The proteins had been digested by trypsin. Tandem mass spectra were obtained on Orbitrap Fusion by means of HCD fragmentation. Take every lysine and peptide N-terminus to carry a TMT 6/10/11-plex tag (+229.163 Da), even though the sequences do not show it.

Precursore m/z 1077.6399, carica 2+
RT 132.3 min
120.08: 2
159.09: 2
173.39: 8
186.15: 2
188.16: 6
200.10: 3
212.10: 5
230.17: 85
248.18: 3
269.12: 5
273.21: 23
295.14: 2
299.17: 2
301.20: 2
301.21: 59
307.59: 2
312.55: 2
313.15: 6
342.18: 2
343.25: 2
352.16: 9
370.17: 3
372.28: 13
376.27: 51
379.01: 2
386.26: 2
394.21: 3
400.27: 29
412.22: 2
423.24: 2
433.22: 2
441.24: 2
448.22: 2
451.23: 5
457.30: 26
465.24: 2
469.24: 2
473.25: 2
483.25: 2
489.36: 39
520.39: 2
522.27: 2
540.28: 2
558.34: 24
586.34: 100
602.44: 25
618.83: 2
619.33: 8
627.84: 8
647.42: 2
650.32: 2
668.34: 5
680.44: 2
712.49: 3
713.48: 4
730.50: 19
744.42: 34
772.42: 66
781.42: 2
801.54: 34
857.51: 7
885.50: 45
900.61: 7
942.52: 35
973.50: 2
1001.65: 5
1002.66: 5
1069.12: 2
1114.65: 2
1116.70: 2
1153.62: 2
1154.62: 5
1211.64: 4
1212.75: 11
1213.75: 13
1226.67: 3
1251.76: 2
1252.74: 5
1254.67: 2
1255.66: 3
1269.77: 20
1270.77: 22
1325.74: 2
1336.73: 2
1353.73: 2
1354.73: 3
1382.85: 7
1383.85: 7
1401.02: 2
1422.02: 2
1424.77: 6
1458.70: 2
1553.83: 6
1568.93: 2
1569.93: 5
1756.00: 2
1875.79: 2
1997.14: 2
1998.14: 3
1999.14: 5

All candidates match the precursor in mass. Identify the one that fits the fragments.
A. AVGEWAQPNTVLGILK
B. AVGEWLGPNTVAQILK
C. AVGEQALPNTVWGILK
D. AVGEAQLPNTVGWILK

Final answer: B, AVGEWLGPNTVAQILK.

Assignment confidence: very high
Matched peaks:
376.27 → y1
489.36 → y2
602.44 → y3
730.50 → y4
801.54 → y5
900.61 → y6
1001.65 → y7
1212.75 → y9
1269.77 → y10
1382.85 → y11
1568.93 → y12
301.21 → b1
400.27 → b2
457.30 → b3
586.34 → b4
772.42 → b5
885.50 → b6
942.52 → b7
1153.62 → b9
1254.67 → b10
1353.73 → b11
1424.77 → b12
712.49 → y4-18
713.48 → y4-17
1251.76 → y10-18
1252.74 → y10-17
273.21 → a1
372.28 → a2
558.34 → a4
744.42 → a5
857.51 → a6
1226.67 → a10
1325.74 → a11
1069.12 → parent-17^2
200.10 → internal AQ
212.10 → internal PN
269.12 → internal GPN
295.14 → internal PNT-18
299.17 → internal VAQ
313.15 → internal PNT
370.17 → internal GPNT
412.22 → internal PNTV
483.25 → internal PNTVA
159.09 → imm(W)
230.17 → cleaved tag
1002.66 → y7 iso1
1213.75 → y9 iso1
1255.66 → b10 iso1
1270.77 → y10 iso1
1354.73 → b11 iso1
1383.85 → y11 iso1